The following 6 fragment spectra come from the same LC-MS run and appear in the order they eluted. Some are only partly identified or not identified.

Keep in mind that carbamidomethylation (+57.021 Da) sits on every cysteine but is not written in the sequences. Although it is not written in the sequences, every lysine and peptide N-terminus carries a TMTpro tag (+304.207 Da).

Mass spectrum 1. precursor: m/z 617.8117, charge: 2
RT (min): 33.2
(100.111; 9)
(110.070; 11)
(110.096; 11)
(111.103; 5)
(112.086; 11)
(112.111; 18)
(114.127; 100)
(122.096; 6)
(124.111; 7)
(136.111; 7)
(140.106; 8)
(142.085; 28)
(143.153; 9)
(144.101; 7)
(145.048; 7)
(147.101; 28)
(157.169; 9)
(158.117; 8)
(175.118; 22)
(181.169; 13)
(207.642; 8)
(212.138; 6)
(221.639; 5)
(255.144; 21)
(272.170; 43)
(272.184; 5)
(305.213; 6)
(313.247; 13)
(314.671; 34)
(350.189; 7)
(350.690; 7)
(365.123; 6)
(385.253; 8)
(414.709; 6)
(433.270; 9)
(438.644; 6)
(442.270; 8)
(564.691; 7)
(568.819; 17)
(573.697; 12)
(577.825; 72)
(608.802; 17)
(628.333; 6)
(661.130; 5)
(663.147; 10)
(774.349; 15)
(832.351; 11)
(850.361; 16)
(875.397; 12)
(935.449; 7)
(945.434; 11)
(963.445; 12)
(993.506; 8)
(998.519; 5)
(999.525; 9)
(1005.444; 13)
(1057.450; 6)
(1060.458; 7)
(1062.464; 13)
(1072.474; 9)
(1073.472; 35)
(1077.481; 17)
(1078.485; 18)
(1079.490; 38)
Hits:
- QY[Phospho]SSLPR (0.99)
Mods: phosphorylation on Y2 | Formula: C45[13C]7H85N12[15N]2O18P | Theoretical neutral mass: 1233.6079 Da | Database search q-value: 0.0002 | Source protein: Partitioning defective 3 homolog (PARD3, Q8TEW0)
Fragment matches:
(100.111; 9) "?"
(110.070; 11) "?"
(110.096; 11) "?"
(111.103; 5) "?"
(112.086; 11) "immonium R-NH3"
(112.111; 18) "?"
(114.127; 100) "?"
(122.096; 6) "?"
(124.111; 7) "?"
(136.111; 7) "?"
(140.106; 8) "?"
(142.085; 28) "?"
(143.153; 9) "?"
(144.101; 7) "?"
(145.048; 7) "?"
(147.101; 28) "?"
(157.169; 9) "?"
(158.117; 8) "?"
(175.118; 22) "y1"
(181.169; 13) "?"
(207.642; 8) "?"
(212.138; 6) "?"
(221.639; 5) "?"
(255.144; 21) "y2-NH3"
(272.170; 43) "y2"
(272.184; 5) "?"
(305.213; 6) "whole tag"
(313.247; 13) "?"
(314.671; 34) "?"
(350.189; 7) "?"
(350.690; 7) "?"
(365.123; 6) "?"
(385.253; 8) "y3"
(414.709; 6) "?"
(433.270; 9) "b1"
(438.644; 6) "?"
(442.270; 8) "?"
(564.691; 7) "?"
(568.819; 17) "precursor-H3PO4²⁺"
(573.697; 12) "?"
(577.825; 72) "?"
(608.802; 17) "precursor-H2O²⁺"
(628.333; 6) "?"
(661.130; 5) "?"
(663.147; 10) "?"
(774.349; 15) "?"
(832.351; 11) "b4-H2O"
(850.361; 16) "b4"
(875.397; 12) "?"
(935.449; 7) "a5"
(945.434; 11) "b5-H2O"
(963.445; 12) "b5"
(993.506; 8) "?"
(998.519; 5) "?"
(999.525; 9) "?"
(1005.444; 13) "?"
(1057.450; 6) "?"
(1060.458; 7) "?"
(1062.464; 13) "?"
(1072.474; 9) "?"
(1073.472; 35) "?"
(1077.481; 17) "?"
(1078.485; 18) "?"
(1079.490; 38) "?"

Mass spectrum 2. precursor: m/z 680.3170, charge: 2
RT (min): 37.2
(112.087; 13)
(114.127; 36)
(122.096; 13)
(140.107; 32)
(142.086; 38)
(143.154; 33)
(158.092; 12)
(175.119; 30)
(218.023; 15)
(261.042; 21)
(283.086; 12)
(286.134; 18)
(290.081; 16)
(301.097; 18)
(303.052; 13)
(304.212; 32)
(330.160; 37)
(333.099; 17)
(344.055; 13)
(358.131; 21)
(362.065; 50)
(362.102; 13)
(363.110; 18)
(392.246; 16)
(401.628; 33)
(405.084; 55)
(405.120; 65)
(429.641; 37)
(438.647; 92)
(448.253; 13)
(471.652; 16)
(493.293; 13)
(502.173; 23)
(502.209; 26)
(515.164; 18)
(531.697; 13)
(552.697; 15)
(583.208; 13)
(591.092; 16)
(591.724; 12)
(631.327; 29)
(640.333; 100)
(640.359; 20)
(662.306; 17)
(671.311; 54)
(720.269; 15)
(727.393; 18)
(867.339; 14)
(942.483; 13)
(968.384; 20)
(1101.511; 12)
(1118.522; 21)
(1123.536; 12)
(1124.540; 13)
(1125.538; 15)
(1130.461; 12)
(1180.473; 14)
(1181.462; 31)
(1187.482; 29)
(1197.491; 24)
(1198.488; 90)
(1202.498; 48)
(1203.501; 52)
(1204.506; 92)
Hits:
- STFSTNY[Phospho]R (0.99)
Mods: phosphorylation on Y7 | Formula: C50[13C]7H88N13[15N]2O21P | Theoretical neutral mass: 1358.6192 Da | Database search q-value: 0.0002 | Source protein: Keratin, type I cytoskeletal 18 (KRT18, P05783)
Fragment matches:
(112.087; 13) "immonium R-NH3"
(114.127; 36) "?"
(122.096; 13) "?"
(140.107; 32) "?"
(142.086; 38) "?"
(143.154; 33) "?"
(158.092; 12) "y1-NH3"
(175.119; 30) "y1"
(218.023; 15) "?"
(261.042; 21) "?"
(283.086; 12) "?"
(286.134; 18) "?"
(290.081; 16) "?"
(301.097; 18) "?"
(303.052; 13) "?"
(304.212; 32) "?"
(330.160; 37) "?"
(333.099; 17) "?"
(344.055; 13) "?"
(358.131; 21) "?"
(362.065; 50) "?"
(362.102; 13) "?"
(363.110; 18) "?"
(392.246; 16) "b1"
(401.628; 33) "?"
(405.084; 55) "?"
(405.120; 65) "?"
(429.641; 37) "?"
(438.647; 92) "?"
(448.253; 13) "?"
(471.652; 16) "?"
(493.293; 13) "b2"
(502.173; 23) "?"
(502.209; 26) "?"
(515.164; 18) "y3-NH3"
(531.697; 13) "?"
(552.697; 15) "?"
(583.208; 13) "?"
(591.092; 16) "?"
(591.724; 12) "?"
(631.327; 29) "precursor-H3PO4²⁺"
(640.333; 100) "?"
(640.359; 20) "b3"
(662.306; 17) "?"
(671.311; 54) "precursor-H2O²⁺"
(720.269; 15) "y5"
(727.393; 18) "b4"
(867.339; 14) "y6"
(942.483; 13) "b6"
(968.384; 20) "y7"
(1101.511; 12) "?"
(1118.522; 21) "?"
(1123.536; 12) "?"
(1124.540; 13) "?"
(1125.538; 15) "?"
(1130.461; 12) "?"
(1180.473; 14) "?"
(1181.462; 31) "?"
(1187.482; 29) "?"
(1197.491; 24) "?"
(1198.488; 90) "?"
(1202.498; 48) "?"
(1203.501; 52) "?"
(1204.506; 92) "?"

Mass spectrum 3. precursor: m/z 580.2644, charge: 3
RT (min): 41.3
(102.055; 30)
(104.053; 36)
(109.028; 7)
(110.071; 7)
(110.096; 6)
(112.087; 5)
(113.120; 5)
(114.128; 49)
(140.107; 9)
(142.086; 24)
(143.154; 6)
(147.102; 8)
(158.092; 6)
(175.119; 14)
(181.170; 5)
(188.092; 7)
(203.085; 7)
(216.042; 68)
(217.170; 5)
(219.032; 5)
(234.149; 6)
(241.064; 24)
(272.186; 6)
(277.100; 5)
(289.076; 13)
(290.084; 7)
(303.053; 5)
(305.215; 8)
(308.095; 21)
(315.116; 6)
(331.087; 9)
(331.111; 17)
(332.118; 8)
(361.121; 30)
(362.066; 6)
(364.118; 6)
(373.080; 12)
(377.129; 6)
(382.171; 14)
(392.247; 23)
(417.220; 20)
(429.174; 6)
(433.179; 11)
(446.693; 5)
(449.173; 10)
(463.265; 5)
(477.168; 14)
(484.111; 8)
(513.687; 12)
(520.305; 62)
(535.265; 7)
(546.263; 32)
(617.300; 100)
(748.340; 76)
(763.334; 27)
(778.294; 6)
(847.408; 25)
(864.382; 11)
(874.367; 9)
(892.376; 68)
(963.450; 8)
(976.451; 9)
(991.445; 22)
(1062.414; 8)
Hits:
- SQY[Phospho]EVMAEQNR (0.99)
Mods: phosphorylation on Y3 | Formula: C63[13C]7H113N18[15N]2O27PS | Theoretical neutral mass: 1737.7718 Da | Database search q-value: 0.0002 | Source protein: Keratin, type I cytoskeletal 19 (KRT19, P08727)
Fragment matches:
(102.055; 30) "immonium E"
(104.053; 36) "immonium M"
(109.028; 7) "?"
(110.071; 7) "?"
(110.096; 6) "?"
(112.087; 5) "immonium R-NH3"
(113.120; 5) "?"
(114.128; 49) "?"
(140.107; 9) "?"
(142.086; 24) "?"
(143.154; 6) "?"
(147.102; 8) "?"
(158.092; 6) "y1-NH3"
(175.119; 14) "y1"
(181.170; 5) "?"
(188.092; 7) "?"
(203.085; 7) "int(MA)"
(216.042; 68) "immonium Y(ph)"
(217.170; 5) "?"
(219.032; 5) "?"
(234.149; 6) "?"
(241.064; 24) "?"
(272.186; 6) "?"
(277.100; 5) "?"
(289.076; 13) "?"
(290.084; 7) "?"
(303.053; 5) "?"
(305.215; 8) "whole tag"
(308.095; 21) "?"
(315.116; 6) "?"
(331.087; 9) "?"
(331.111; 17) "?"
(332.118; 8) "?"
(361.121; 30) "?"
(362.066; 6) "?"
(364.118; 6) "?"
(373.080; 12) "int(Y[Phospho]E)"
(377.129; 6) "?"
(382.171; 14) "?"
(392.247; 23) "b1"
(417.220; 20) "y3"
(429.174; 6) "?"
(433.179; 11) "?"
(446.693; 5) "?"
(449.173; 10) "?"
(463.265; 5) "?"
(477.168; 14) "?"
(484.111; 8) "?"
(513.687; 12) "?"
(520.305; 62) "b2"
(535.265; 7) "?"
(546.263; 32) "y4"
(617.300; 100) "y5"
(748.340; 76) "y6"
(763.334; 27) "b3"
(778.294; 6) "?"
(847.408; 25) "y7"
(864.382; 11) "a4"
(874.367; 9) "b4-H2O"
(892.376; 68) "b4"
(963.450; 8) "a5"
(976.451; 9) "y8"
(991.445; 22) "b5"
(1062.414; 8) "?"

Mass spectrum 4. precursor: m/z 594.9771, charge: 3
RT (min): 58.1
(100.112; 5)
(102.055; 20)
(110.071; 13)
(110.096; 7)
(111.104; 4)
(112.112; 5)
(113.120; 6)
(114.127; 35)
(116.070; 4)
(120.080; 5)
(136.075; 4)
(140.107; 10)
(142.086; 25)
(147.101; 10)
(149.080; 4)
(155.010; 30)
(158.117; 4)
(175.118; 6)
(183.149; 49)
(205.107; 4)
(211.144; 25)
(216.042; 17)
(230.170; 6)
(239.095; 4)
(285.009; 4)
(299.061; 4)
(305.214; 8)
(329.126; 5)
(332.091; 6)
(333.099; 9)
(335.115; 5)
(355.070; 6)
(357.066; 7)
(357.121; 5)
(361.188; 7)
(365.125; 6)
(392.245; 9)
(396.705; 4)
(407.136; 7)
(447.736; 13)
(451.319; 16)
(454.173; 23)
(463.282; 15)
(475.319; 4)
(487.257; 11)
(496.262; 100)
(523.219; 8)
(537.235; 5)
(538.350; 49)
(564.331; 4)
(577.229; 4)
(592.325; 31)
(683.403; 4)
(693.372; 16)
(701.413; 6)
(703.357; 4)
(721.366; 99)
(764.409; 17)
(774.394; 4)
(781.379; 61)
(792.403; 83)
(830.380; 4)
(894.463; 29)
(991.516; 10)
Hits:
- SAEEAPLY[Phospho]SK (0.99)
Mods: phosphorylation on Y8 | Formula: C64[13C]14H126N13[15N]4O27P | Theoretical neutral mass: 1781.9098 Da | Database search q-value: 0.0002 | Source protein: Tyrosine-protein phosphatase non-receptor type 18 (PTPN18, Q99952)
Fragment matches:
(100.112; 5) "?"
(102.055; 20) "immonium E"
(110.071; 13) "?"
(110.096; 7) "?"
(111.104; 4) "?"
(112.112; 5) "?"
(113.120; 6) "?"
(114.127; 35) "?"
(116.070; 4) "?"
(120.080; 5) "?"
(136.075; 4) "immonium Y"
(140.107; 10) "?"
(142.086; 25) "?"
(147.101; 10) "?"
(149.080; 4) "?"
(155.010; 30) "?"
(158.117; 4) "?"
(175.118; 6) "?"
(183.149; 49) "int(PL-CO)"
(205.107; 4) "?"
(211.144; 25) "int(PL)"
(216.042; 17) "immonium Y(ph)"
(230.170; 6) "?"
(239.095; 4) "?"
(285.009; 4) "?"
(299.061; 4) "?"
(305.214; 8) "whole tag"
(329.126; 5) "int(LY[Phospho]-CO)"
(332.091; 6) "?"
(333.099; 9) "?"
(335.115; 5) "?"
(355.070; 6) "?"
(357.066; 7) "?"
(357.121; 5) "int(LY[Phospho])"
(361.188; 7) "?"
(365.125; 6) "?"
(392.245; 9) "b1"
(396.705; 4) "?"
(407.136; 7) "?"
(447.736; 13) "y4²⁺"
(451.319; 16) "y1"
(454.173; 23) "int(PLY[Phospho])"
(463.282; 15) "b2"
(475.319; 4) "?"
(487.257; 11) "y5-H2O²⁺"
(496.262; 100) "y5²⁺"
(523.219; 8) "?"
(537.235; 5) "?"
(538.350; 49) "y2"
(564.331; 4) "a3"
(577.229; 4) "?"
(592.325; 31) "b3"
(683.403; 4) "?"
(693.372; 16) "a4"
(701.413; 6) "?"
(703.357; 4) "b4-H2O"
(721.366; 99) "b4"
(764.409; 17) "a5"
(774.394; 4) "b5-H2O"
(781.379; 61) "y3"
(792.403; 83) "b5"
(830.380; 4) "?"
(894.463; 29) "y4"
(991.516; 10) "y5"

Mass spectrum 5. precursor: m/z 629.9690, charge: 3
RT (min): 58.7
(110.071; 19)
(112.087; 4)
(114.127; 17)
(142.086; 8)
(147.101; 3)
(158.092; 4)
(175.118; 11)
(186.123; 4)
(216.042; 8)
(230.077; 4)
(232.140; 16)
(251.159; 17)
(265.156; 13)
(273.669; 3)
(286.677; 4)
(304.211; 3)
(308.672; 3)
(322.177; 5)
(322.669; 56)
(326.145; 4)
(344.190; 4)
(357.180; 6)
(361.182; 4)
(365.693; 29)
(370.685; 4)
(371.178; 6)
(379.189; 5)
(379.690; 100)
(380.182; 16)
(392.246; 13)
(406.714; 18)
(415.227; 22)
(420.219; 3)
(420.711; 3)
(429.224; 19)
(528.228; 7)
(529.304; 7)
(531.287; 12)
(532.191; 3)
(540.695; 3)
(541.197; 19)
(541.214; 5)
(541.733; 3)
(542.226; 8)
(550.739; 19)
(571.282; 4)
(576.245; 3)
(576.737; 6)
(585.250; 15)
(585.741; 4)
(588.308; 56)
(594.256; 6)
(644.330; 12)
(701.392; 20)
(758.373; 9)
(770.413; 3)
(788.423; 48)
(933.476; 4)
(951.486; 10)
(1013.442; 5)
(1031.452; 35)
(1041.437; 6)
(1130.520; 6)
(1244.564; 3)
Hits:
- SHDNVY[Phospho]SLGGLEGR (0.99)
Mods: phosphorylation on Y6 | Formula: C71[13C]7H124N21[15N]2O29P | Theoretical neutral mass: 1886.8848 Da | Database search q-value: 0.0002 | Source protein: Pleckstrin homology-like domain family B member 2 (PHLDB2, Q86SQ0)
Fragment matches:
(110.071; 19) "immonium H"
(112.087; 4) "immonium R-NH3"
(114.127; 17) "?"
(142.086; 8) "?"
(147.101; 3) "?"
(158.092; 4) "y1-NH3"
(175.118; 11) "y1"
(186.123; 4) "?"
(216.042; 8) "immonium Y(ph)"
(230.077; 4) "int(DN)"
(232.140; 16) "y2"
(251.159; 17) "?"
(265.156; 13) "b2²⁺"
(273.669; 3) "?"
(286.677; 4) "?"
(304.211; 3) "?"
(308.672; 3) "?"
(322.177; 5) "?"
(322.669; 56) "b3²⁺"
(326.145; 4) "?"
(344.190; 4) "?"
(357.180; 6) "?"
(361.182; 4) "y3"
(365.693; 29) "?"
(370.685; 4) "b4-H2O²⁺"
(371.178; 6) "b4-NH3²⁺"
(379.189; 5) "?"
(379.690; 100) "b4²⁺"
(380.182; 16) "?"
(392.246; 13) "b1"
(406.714; 18) "?"
(415.227; 22) "?"
(420.219; 3) "b5-H2O²⁺"
(420.711; 3) "b5-NH3²⁺"
(429.224; 19) "b5²⁺"
(528.228; 7) "?"
(529.304; 7) "b2"
(531.287; 12) "y5"
(532.191; 3) "?"
(540.695; 3) "?"
(541.197; 19) "?"
(541.214; 5) "?"
(541.733; 3) "b6-H2O²⁺"
(542.226; 8) "b6-NH3²⁺"
(550.739; 19) "b6²⁺"
(571.282; 4) "y6-NH3"
(576.245; 3) "?"
(576.737; 6) "?"
(585.250; 15) "b7-H2O²⁺"
(585.741; 4) "b7-NH3²⁺"
(588.308; 56) "y6"
(594.256; 6) "b7²⁺"
(644.330; 12) "b3"
(701.392; 20) "y7"
(758.373; 9) "b4"
(770.413; 3) "y8-H2O"
(788.423; 48) "y8"
(933.476; 4) "?"
(951.486; 10) "?"
(1013.442; 5) "y9-H2O"
(1031.452; 35) "y9"
(1041.437; 6) "?"
(1130.520; 6) "y10"
(1244.564; 3) "y11"

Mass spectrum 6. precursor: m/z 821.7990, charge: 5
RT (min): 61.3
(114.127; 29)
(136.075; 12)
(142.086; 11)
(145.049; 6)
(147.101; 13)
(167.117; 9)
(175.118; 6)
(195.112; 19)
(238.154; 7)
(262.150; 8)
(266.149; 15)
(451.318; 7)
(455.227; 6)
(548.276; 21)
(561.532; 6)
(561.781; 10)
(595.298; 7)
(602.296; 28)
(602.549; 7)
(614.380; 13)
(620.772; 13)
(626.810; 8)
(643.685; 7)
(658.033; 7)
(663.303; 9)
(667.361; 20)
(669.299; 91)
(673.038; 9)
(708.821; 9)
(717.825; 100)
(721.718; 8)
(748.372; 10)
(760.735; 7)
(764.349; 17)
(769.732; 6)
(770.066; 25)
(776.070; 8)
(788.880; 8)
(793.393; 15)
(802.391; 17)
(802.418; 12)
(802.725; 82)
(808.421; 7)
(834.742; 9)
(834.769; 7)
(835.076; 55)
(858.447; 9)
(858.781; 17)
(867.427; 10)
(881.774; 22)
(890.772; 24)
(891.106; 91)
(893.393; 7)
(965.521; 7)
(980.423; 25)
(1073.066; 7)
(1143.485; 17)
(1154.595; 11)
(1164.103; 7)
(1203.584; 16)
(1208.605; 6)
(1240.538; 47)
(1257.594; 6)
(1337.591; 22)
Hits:
- RRPHKEEEEEAYY[Phospho]PPAPPPYSETDSQASR (0.55)
- RRPHKEEEEEAY[Phospho]YPPAPPPYSETDSQASR (0.45)
Same sequence; the site is what is uncertain.
Source protein: Lipolysis-stimulated lipoprotein receptor (LSR, Q86X29)
Fragment matches (top candidate):
(114.127; 29) "?"
(136.075; 12) "immonium Y"
(142.086; 11) "?"
(145.049; 6) "?"
(147.101; 13) "?"
(167.117; 9) "int(PP-CO)"
(175.118; 6) "y1"
(195.112; 19) "int(PP)"
(238.154; 7) "?"
(262.150; 8) "y2"
(266.149; 15) "int(PPA)"
(451.318; 7) "?"
(455.227; 6) "int(PPPY)"
(548.276; 21) "y5"
(561.532; 6) "?"
(561.781; 10) "?"
(595.298; 7) "?"
(602.296; 28) "?"
(602.549; 7) "?"
(614.380; 13) "?"
(620.772; 13) "y11²⁺"
(626.810; 8) "?"
(643.685; 7) "b10³⁺"
(658.033; 7) "?"
(663.303; 9) "y6"
(667.361; 20) "b11³⁺"
(669.299; 91) "y12²⁺"
(673.038; 9) "?"
(708.821; 9) "y13-H2O²⁺"
(717.825; 100) "y13²⁺"
(721.718; 8) "b12³⁺"
(748.372; 10) "?"
(760.735; 7) "?"
(764.349; 17) "y7"
(769.732; 6) "?"
(770.066; 25) "?"
(776.070; 8) "?"
(788.880; 8) "?"
(793.393; 15) "?"
(802.391; 17) "?"
(802.418; 12) "?"
(802.725; 82) "b13³⁺"
(808.421; 7) "?"
(834.742; 9) "?"
(834.769; 7) "?"
(835.076; 55) "b14³⁺"
(858.447; 9) "?"
(858.781; 17) "?"
(867.427; 10) "b15³⁺"
(881.774; 22) "?"
(890.772; 24) "?"
(891.106; 91) "b16³⁺"
(893.393; 7) "y8"
(965.521; 7) "?"
(980.423; 25) "y9"
(1073.066; 7) "b12-H2O²⁺"
(1143.485; 17) "y10"
(1154.595; 11) "?"
(1164.103; 7) "?"
(1203.584; 16) "b13²⁺"
(1208.605; 6) "?"
(1240.538; 47) "y11"
(1257.594; 6) "?"
(1337.591; 22) "y12"

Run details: Source species: Homo sapiens. The sample: strain: Panc 04.03; material: pancreatic cancer cells. Peptides were produced with trypsin as the protease. Fragmentation by HCD; spectra measured on Orbitrap Exploris 480.